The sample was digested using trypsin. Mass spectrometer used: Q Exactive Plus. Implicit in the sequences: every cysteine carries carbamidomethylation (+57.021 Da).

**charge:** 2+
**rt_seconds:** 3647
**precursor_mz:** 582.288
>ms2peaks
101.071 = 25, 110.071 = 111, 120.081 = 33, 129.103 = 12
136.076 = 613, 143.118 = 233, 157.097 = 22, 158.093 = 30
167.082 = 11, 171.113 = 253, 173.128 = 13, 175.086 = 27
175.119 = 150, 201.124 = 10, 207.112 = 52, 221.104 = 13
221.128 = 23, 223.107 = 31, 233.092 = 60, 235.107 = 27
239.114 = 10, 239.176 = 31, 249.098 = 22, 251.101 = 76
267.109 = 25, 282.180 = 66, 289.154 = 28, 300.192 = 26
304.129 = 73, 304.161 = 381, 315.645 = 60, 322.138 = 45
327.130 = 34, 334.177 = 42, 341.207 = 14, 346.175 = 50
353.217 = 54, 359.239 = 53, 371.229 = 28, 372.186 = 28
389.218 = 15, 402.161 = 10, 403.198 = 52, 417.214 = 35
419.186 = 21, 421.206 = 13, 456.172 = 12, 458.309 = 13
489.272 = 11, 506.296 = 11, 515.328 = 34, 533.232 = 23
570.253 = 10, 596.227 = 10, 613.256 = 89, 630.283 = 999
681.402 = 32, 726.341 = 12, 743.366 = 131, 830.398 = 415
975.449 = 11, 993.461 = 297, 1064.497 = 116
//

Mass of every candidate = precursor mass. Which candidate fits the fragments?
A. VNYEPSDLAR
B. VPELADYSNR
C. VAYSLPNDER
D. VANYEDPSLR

Option C.

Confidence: near certain
Peaks accounted for:
y(1): 175.119
y(2): 304.161
y(3): 419.186
y(4): 533.232
y(5): 630.283
y(5)(2+): 315.645
y(6): 743.366
y(6)(2+): 372.186
y(7): 830.398
y(8): 993.461
y(9): 1064.497
b(2): 171.113
b(3): 334.177
b(4): 421.206
y(1)-17: 158.093
y(3)-17: 402.161
y(5)-17: 613.256
y(6)-17: 726.341
y(8)-18: 975.449
b(4)-18: 403.198
a(2): 143.118
int(SL-28): 173.128
int(SL): 201.124
int(AY-28): 207.112
int(YS-28): 223.107
int(YS-18): 233.092
int(AY): 235.107
int(YS): 251.101
int(AYS-18): 304.129
int(AYS): 322.138
int(PND): 327.130
int(PNDE): 456.172
imm. Y: 136.076